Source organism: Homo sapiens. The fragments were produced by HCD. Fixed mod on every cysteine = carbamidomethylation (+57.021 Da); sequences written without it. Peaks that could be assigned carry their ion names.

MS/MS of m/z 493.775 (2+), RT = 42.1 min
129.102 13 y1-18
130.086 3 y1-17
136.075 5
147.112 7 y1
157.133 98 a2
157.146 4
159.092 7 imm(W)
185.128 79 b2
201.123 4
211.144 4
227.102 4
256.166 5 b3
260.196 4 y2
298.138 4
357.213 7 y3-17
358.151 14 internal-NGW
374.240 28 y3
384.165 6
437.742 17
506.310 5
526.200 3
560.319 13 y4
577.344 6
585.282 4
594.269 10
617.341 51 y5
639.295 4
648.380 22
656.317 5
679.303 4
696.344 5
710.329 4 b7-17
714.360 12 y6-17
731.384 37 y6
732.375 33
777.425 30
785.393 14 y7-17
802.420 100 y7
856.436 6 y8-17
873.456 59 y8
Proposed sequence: LAANGWNLK
Confidence: very strong, 99%
Modified residues: none; Elemental formula: C45H71N13O12; Calculated mass: 985.5345 Da; Neutral mass: 985.535 Da; Order taken from the database: none